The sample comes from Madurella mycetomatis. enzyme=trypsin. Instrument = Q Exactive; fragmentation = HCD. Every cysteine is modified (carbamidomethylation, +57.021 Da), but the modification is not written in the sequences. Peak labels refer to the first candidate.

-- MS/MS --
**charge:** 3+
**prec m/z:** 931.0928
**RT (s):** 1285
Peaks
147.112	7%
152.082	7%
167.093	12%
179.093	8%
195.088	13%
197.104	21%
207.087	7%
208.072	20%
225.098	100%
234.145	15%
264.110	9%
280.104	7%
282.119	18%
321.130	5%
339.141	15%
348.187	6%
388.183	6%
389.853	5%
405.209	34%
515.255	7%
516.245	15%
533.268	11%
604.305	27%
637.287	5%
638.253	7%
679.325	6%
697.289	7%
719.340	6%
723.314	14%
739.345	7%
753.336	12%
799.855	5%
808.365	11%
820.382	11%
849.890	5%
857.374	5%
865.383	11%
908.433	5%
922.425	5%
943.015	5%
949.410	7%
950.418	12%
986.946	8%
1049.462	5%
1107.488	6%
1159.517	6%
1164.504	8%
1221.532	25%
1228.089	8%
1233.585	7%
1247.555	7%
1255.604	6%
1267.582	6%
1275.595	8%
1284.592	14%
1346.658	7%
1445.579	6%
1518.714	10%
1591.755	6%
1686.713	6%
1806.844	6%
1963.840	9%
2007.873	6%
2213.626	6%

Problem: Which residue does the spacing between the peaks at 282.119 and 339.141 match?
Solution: The observed gap, 57.022, agrees with the residue mass of glycine (G), 57.021.

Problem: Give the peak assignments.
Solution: 225.098 = b2, 405.209 = y4, 604.305 = y6, 197.104 = a2, 282.119 = b3, 516.245 = y5-17, 339.141 = b4, 234.145 = y2, 723.314 = b14^2+, 195.088 = internal HG, 167.093 = internal HG-28, 865.383 = b17^2+, 808.365 = b16^2+, 820.382 = y8, 533.268 = y5, 1518.714 = y15, 264.110 = b3-18, 147.112 = y1, 1346.658 = y13, 638.253 = b7, 1233.585 = y12, 207.087 = b2-18, 515.255 = y5-18, 719.340 = y7, 348.187 = y3, 1159.517 = y11-17, 388.183 = y4-17, 637.287 = b12^2+, 321.130 = b4-18, 799.855 = b16-17^2+

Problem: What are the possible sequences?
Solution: SHGGPSDENRHVGDLGNIETDAQGNSK [near certain]

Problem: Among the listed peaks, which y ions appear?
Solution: y1, y2, y3, y4, y5, y6, y7, y8, y12, y13 and y15.